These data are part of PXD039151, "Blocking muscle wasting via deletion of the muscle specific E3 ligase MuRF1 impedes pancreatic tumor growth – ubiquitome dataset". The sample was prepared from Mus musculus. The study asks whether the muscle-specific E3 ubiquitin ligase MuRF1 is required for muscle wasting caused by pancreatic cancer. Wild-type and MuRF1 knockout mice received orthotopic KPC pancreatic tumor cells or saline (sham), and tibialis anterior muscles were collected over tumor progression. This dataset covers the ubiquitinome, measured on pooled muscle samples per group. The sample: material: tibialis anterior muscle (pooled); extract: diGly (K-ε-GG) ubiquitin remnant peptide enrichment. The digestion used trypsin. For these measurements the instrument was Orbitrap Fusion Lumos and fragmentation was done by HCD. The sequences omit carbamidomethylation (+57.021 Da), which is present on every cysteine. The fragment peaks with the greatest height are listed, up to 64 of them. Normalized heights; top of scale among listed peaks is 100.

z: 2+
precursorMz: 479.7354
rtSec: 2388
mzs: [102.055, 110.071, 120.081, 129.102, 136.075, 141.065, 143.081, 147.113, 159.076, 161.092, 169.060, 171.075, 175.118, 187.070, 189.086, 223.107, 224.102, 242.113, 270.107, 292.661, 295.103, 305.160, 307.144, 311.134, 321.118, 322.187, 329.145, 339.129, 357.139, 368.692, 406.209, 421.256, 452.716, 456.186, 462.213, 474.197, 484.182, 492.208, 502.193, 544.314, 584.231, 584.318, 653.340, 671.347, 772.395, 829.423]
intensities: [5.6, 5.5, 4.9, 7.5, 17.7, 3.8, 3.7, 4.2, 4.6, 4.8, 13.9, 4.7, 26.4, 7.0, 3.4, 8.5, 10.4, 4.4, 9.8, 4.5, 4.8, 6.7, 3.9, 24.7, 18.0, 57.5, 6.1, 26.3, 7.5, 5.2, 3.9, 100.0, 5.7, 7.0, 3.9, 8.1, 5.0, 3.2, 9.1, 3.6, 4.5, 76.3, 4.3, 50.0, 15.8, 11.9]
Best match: EGTSYVFR
Confidence: very high
Precursor error: +0.7 ppm
Explained intensity: 70%
Bonds covered: 7 of 7
From protein: Myomesin-1 (Myom1, Q62234)
Residues: 1089-1096
Neutral mass: 957.456 Da
Peak assignments:
ion	m/z
y1	175.118
y2	322.187
y3	421.256
y4	584.318
y4^2+	292.661
y5	671.347
y6	772.395
y7	829.423
b2	187.070
y2-NH3	305.160
y5-H2O	653.340
y7-H2O^2+	406.209
b2-H2O	169.060
b3-H2O	270.107
b4-H2O	357.139
a1	102.055
a2	159.076
internal-TS-CO	161.092
internal-TS-H2O	171.075
internal-TS	189.086
immonium F	120.081
immonium Y	136.075